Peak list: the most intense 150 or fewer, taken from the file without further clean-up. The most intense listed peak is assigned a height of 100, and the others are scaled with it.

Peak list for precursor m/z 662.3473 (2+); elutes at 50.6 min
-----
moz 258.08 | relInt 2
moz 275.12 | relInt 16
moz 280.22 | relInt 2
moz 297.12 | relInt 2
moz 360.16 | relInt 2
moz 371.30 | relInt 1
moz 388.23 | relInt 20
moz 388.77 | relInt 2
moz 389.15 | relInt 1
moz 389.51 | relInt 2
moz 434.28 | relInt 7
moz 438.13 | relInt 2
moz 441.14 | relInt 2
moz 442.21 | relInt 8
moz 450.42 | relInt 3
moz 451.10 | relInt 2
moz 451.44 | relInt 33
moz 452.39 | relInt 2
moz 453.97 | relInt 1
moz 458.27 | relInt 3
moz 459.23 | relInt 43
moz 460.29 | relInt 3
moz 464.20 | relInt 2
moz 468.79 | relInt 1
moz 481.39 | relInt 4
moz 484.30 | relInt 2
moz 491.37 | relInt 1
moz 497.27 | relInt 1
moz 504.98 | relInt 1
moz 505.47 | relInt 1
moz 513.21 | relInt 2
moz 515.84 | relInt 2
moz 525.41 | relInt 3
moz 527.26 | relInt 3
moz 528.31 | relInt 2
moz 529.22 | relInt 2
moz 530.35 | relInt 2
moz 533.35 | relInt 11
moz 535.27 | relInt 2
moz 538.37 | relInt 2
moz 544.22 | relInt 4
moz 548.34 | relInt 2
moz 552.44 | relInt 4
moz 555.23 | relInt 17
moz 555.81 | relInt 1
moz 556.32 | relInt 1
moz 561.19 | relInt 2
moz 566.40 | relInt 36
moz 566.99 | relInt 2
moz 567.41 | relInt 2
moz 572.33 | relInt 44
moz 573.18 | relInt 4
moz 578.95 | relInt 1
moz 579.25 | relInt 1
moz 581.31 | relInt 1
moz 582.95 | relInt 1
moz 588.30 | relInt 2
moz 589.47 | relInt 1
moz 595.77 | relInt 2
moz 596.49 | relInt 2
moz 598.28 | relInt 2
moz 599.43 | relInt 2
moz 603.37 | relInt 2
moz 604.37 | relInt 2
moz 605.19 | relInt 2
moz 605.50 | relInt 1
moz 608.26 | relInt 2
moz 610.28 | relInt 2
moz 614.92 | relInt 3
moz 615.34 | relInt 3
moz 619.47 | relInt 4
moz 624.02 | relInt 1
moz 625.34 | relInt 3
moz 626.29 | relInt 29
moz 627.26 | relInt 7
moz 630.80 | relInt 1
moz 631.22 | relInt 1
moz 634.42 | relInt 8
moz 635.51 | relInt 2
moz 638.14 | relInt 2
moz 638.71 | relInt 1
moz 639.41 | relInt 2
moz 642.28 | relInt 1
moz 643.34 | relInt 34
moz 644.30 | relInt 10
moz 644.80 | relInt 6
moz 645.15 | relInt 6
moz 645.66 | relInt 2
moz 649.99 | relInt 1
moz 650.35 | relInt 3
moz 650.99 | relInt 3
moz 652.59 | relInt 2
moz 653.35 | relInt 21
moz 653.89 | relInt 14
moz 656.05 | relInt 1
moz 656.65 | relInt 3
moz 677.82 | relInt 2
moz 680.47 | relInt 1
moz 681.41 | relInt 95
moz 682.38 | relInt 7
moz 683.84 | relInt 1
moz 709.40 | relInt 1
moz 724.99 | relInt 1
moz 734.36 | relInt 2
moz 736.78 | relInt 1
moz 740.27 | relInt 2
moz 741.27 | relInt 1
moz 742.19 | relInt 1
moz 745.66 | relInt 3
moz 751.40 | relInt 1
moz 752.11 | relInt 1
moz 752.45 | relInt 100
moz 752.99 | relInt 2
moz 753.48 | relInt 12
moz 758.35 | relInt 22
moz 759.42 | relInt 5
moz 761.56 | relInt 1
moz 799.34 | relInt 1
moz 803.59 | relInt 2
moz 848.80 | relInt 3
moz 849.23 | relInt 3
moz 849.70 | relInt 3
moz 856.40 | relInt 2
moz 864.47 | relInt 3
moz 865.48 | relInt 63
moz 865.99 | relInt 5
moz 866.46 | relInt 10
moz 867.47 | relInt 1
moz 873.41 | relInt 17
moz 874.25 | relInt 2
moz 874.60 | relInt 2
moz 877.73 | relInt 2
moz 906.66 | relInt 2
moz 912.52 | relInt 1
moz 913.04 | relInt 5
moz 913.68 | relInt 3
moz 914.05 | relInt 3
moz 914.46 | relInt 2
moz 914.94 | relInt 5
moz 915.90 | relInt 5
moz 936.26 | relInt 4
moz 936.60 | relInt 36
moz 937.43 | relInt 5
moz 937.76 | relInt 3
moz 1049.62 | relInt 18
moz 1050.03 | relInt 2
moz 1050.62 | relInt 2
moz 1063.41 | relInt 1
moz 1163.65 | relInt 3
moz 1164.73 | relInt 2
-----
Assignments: y1 451.44, y2 566.40, y3 681.41, y4 752.45, y5 865.48, y6 936.60, y7 1049.62, b2 275.12, b3 388.23, b4 459.23, b5 572.33, b6 643.34, b7 758.35, b8 873.41, y1-NH3 434.28, y2-H2O 548.34, b4-NH3 442.21, b5-NH3 555.23, b6-H2O 625.34, b6-NH3 626.29, b8-NH3 856.40, a3 360.16, a6 615.34, precursor-H2O++ 653.35, y1 M+1 452.39, b4 M+1 460.29, b5 M+1 573.18, b6-NH3 M+1 627.26, b6 M+1 644.30, y3 M+1 682.38, b7 M+1 759.42, b8 M+1 874.25, y6 M+1 937.43
Rank 1: NC(cam)LALADDK(tmtpro) (99%)
Modified residues: carbamidomethylation on C2 and a TMTpro tag on K9 | Calculated mass: 1322.6825 Da | Share of listed intensity explained: 71% | Bonds covered: 7 of 8 | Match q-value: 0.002 | Protein: Core histone macro-H2A.1 (MACROH2A1, O75367) | Species: Homo sapiens | Neutral mass: 1322.680 Da | Residues whose order the peaks leave open: N1-C2

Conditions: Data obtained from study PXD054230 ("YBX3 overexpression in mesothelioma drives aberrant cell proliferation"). Taxon: Homo sapiens. Conditions of this sample: material: cultured cells; mixed conditions: mesothelioma patient-derived cell lines 7T, 8T, 13T and healthy primary control cells. Enzymatic digestion was performed using trypsin. Fragmentation by CID; spectra measured on Orbitrap Fusion Lumos. MS2 resolution: low (0.5 m/z tolerance).